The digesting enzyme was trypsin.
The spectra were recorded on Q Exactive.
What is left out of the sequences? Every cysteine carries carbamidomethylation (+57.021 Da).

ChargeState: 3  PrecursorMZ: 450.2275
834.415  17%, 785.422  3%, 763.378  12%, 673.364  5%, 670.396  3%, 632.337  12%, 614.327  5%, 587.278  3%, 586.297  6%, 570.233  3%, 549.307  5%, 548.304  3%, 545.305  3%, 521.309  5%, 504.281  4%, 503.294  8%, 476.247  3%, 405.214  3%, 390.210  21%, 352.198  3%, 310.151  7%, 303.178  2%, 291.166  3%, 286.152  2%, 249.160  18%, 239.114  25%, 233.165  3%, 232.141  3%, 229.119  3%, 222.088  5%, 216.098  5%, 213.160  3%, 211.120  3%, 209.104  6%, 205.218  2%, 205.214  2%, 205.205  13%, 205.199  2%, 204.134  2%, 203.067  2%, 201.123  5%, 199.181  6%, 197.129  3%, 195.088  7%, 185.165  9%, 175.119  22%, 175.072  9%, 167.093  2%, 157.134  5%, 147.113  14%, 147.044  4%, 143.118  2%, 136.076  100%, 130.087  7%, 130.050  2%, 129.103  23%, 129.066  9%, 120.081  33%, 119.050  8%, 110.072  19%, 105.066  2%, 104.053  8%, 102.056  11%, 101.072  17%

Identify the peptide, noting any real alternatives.
YITHAMEISQR, 99%

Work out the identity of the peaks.
* 101.072 = imm. Q
* 102.056 = imm. E
* 104.053 = imm. M
* 110.072 = imm. H
* 136.076 = imm. Y
* 175.119 = y1
* 201.123 = int. IS
* 209.104 = int. HA
* 211.120 = int. TH-CO
* 216.098 = int. SQ
* 239.114 = int. TH
* 249.160 = a2
* 286.152 = y2-NH3
* 303.178 = y2
* 310.151 = int. THA
* 352.198 = int. ITH
* 390.210 = y3
* 503.294 = y4
* 586.297 = b5
* 614.327 = y5-H2O
* 632.337 = y5
* 763.378 = y6
* 834.415 = y7